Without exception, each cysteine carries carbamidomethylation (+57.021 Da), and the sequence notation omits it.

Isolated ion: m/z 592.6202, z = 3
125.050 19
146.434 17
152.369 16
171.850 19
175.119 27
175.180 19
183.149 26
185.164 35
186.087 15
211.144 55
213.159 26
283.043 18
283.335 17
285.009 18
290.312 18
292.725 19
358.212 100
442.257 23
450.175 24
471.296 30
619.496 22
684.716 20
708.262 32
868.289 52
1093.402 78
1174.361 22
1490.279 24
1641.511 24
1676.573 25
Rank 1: VIPLFLPQCEECDR
Match confidence: good, 90%
PTMs: only the fixed ones | Calculated mass: 1774.8382 Da | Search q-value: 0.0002 | Taxon: Sparus aurata | Precursor neutral mass: 1774.839 Da | Order not fixed by the main ion series: V1-I2, P3-L6, P7-Q8, C12-D13
Identified fragments:
  358.212 int(PLF)
  1093.402 y8
  868.289 y6
  185.164 a2
  708.262 y5
  471.296 int(IPLF)
  175.119 y1
  213.159 b2
  450.175 y3

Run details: Biological source: Sparus aurata. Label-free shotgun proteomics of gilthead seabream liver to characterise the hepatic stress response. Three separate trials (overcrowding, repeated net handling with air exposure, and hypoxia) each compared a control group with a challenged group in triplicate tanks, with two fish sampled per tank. Digested with trypsin. Instrument = Q Exactive.